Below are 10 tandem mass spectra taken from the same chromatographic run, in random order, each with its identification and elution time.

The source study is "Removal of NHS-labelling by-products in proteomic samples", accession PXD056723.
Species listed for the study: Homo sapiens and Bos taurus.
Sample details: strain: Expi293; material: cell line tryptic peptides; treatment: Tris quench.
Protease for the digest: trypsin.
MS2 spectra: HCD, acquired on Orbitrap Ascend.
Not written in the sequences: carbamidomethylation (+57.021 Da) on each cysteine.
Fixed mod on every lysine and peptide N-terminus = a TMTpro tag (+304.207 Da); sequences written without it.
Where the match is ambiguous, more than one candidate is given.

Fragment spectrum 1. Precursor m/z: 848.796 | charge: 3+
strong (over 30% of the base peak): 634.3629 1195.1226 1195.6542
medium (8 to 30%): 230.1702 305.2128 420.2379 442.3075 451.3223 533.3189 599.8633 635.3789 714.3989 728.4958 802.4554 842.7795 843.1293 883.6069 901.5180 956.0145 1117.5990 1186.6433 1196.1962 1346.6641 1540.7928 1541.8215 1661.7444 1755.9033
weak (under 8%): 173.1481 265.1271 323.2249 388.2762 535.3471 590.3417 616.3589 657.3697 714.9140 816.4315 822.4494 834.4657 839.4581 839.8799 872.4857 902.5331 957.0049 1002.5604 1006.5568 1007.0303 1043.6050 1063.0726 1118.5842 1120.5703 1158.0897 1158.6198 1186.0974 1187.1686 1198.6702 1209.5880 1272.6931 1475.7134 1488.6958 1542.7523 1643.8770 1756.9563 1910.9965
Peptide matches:
1. DLTPAVTDNDEADKK 0.99
Labelled peaks:
ion	m/z
whole tag	305.2128
b1	420.2379
y2++	442.3075
y1	451.3223
b2	533.3189
y4++	535.3471
y5++	599.8633
b3-H2O	616.3589
b3	634.3629
y6++	657.3697
y7++	714.3989
b5	802.4554
y9++	822.4494
p-H2O+++	842.7795
p-NH3+++	843.1293
y2	883.6069
b6	901.5180
y12++	956.0145
b7	1002.5604
y13++	1006.5568
y14++	1063.0726
b8	1117.5990
p++	1272.6931
b10	1346.6641
b11	1475.7134
y9	1643.8770
b13	1661.7444
y12	1910.9965
tR = 44.9 min

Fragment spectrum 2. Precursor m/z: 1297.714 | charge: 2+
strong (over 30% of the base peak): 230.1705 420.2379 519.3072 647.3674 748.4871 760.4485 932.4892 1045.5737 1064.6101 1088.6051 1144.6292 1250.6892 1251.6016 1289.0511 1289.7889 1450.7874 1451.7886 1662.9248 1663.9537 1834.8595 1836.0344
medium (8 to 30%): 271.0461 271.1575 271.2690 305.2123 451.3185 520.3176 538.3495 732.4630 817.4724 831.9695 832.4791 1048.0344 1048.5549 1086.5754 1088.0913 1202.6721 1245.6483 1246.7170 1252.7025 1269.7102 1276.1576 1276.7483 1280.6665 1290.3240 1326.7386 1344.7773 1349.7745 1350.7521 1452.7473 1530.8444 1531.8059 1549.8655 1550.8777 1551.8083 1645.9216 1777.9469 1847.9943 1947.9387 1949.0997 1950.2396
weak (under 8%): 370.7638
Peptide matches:
1. DVQIGDIVTVGECRPLSK 0.99
Labelled peaks:
ion	m/z
whole tag	305.2123
b1	420.2379
y1	451.3185
b2	519.3072
y2	538.3495
b3	647.3674
y4	748.4871
b4	760.4485
b5	817.4724
y12++	831.9695
b6	932.4892
b7	1045.5737
y6	1064.6101
y17++	1088.0913
y8	1250.6892
b10-H2O	1326.7386
b10	1344.7773
y9	1349.7745
y10	1450.7874
y10 13C	1451.7886
b12	1530.8444
y11	1549.8655
y11 13C	1550.8777
y12-NH3	1645.9216
y12	1662.9248
y13	1777.9469
tR = 64.0 min

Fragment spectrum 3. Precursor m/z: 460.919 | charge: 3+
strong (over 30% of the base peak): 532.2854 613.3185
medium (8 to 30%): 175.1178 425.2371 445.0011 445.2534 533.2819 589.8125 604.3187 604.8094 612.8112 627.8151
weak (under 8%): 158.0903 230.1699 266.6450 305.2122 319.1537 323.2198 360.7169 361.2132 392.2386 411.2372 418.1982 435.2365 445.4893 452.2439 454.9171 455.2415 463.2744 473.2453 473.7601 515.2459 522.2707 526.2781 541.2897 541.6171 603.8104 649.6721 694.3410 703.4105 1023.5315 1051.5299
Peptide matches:
1. SATREPPYR 0.99
Labelled peaks:
ion	m/z
y1-NH3	158.0903
y1	175.1178
y4++	266.6450
whole tag	305.2122
b4++	360.7169
b1	392.2386
y3-NH3	418.1982
b5++	425.2371
y3	435.2365
p-H2O+++	454.9171
p-NH3+++	455.2415
b2	463.2744
b6++	473.7601
y4	532.2854
b8++	603.8104
b4-NH3	703.4105
tR = 25.7 min

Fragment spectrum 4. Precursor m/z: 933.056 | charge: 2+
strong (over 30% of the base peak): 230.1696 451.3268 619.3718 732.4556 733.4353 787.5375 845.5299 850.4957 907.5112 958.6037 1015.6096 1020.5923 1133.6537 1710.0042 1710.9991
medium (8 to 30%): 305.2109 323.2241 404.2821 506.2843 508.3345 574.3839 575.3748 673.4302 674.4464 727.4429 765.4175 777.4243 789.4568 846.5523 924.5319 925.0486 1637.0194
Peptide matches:
1. SNILLLGPTGSGK 0.90
Labelled peaks:
ion	m/z
whole tag	305.2109
y1	451.3268
b2	506.2843
y2	508.3345
b3	619.3718
b4	732.4556
b5	845.5299
y6	850.4957
y7	907.5112
b6	958.6037
y8	1020.5923
tR = 65.5 min

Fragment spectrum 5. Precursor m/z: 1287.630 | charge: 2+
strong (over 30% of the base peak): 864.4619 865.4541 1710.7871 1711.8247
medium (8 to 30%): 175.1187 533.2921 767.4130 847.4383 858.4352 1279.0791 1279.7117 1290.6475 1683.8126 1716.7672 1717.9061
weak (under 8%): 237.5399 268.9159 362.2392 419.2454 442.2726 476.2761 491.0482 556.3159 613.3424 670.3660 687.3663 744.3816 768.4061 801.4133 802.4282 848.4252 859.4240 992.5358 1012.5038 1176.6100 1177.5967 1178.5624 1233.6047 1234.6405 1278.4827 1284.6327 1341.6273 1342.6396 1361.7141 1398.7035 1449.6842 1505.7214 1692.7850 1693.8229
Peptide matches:
1. GGGGPGGGGPGGGSAGGPSQPPGGGGPGIR 0.99
Labelled peaks:
ion	m/z
y1	175.1187
b1	362.2392
y4	442.2726
b3	476.2761
b4	533.2921
y6	556.3159
y7	613.3424
y8	670.3660
b6	687.3663
b7	744.3816
y9	767.4130
b8	801.4133
y10-NH3	847.4383
b9	858.4352
y10	864.4619
y11	992.5358
b11	1012.5038
y13	1176.6100
y14	1233.6047
b15	1284.6327
y15	1290.6475
b16	1341.6273
b16 13C	1342.6396
y16	1361.7141
y18	1505.7214
b20-H2O	1692.7850
b20	1710.7871
tR = 32.8 min

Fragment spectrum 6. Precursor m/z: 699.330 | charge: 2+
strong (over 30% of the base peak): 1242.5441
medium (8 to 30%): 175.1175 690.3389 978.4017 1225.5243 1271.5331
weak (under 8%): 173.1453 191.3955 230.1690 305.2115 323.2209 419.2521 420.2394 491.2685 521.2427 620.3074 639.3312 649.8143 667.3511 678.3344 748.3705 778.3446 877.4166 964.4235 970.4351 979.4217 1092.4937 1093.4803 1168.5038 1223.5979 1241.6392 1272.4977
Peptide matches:
1. DAEQESQMR 0.99
Labelled peaks:
ion	m/z
y1	175.1175
whole tag	305.2115
b1	420.2394
b2	491.2685
y4	521.2427
b3	620.3074
p-H2O++	690.3389
b4	748.3705
y6	778.3446
b5	877.4166
b7	1092.4937
tR = 26.0 min

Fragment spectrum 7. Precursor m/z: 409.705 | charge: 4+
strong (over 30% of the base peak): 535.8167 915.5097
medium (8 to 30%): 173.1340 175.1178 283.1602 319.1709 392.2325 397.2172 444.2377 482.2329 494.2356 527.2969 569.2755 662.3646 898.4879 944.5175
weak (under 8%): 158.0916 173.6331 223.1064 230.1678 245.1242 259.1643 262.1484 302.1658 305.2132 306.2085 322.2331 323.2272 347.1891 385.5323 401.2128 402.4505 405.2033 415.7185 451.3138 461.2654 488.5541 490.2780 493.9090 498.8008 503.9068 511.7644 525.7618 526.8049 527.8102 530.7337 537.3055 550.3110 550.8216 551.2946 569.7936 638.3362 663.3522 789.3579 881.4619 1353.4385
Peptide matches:
1. RDRDGYSYGSR 0.99
Labelled peaks:
ion	m/z
y1-NH3	158.0916
y1	175.1178
y2-NH3	245.1242
y2	262.1484
b4+++	283.1602
b5+++	302.1658
whole tag	305.2132
y3	319.1709
b7+++	385.5323
p-H2O++++	405.2033
b4-NH3++	415.7185
b5-NH3++	444.2377
y4	482.2329
b6-NH3++	525.7618
y9++	530.7337
y7	789.3579
tR = 23.5 min

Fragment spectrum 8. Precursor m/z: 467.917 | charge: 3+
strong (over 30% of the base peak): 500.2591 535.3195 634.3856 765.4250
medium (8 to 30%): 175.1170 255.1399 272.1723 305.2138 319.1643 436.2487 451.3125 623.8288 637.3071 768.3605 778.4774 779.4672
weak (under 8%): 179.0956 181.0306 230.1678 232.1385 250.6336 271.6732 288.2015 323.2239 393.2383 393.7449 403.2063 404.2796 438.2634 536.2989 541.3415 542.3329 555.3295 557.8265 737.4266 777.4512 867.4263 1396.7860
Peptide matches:
1. MVVMHPMPR 0.99
Labelled peaks:
ion	m/z
y1	175.1170
y4++	250.6336
y2-NH3	255.1399
y2	272.1723
whole tag	305.2138
y5++	319.1643
y3	403.2063
b1	436.2487
y4	500.2591
b2	535.3195
b3	634.3856
a4	737.4266
b4	765.4250
y6	768.3605
y7	867.4263
tR = 44.3 min

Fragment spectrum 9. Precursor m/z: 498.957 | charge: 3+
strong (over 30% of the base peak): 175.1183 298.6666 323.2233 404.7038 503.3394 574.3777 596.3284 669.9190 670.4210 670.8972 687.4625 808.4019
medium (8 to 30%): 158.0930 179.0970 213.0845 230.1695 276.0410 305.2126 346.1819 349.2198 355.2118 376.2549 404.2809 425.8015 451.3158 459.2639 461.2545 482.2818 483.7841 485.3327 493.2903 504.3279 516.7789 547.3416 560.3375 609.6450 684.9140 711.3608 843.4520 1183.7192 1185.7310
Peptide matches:
1. VVALPDHLGNR 0.99
Labelled peaks:
ion	m/z
y1-NH3	158.0930
y1	175.1183
int PD	213.0845
y5++	298.6666
whole tag	305.2126
y3	346.1819
b1	404.2809
y7++	404.7038
y4	459.2639
y8++	461.2545
b2-H2O	485.3327
p-NH3+++	493.2903
b3	574.3777
y5	596.3284
b4	687.4625
y6	711.3608
y7	808.4019
tR = 49.7 min

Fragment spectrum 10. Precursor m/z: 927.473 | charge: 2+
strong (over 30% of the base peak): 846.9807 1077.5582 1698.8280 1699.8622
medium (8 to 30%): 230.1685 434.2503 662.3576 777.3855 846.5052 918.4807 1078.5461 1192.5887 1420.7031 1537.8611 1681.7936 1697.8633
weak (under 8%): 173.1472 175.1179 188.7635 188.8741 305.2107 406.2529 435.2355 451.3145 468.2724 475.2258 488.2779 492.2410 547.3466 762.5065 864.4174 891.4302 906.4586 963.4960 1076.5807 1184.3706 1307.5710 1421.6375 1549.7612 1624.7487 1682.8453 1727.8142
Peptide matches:
1. EIDDSVLGQTGPYR 0.99
Labelled peaks:
ion	m/z
y1	175.1179
whole tag	305.2107
a1	406.2529
b1	434.2503
y3	435.2355
y4-NH3	475.2258
b2	547.3466
b3	662.3576
b4	777.3855
b5	864.4174
p-H2O++	918.4807
b6	963.4960
b7	1076.5807
y10	1077.5582
y11	1192.5887
y13	1420.7031
tR = 52.6 min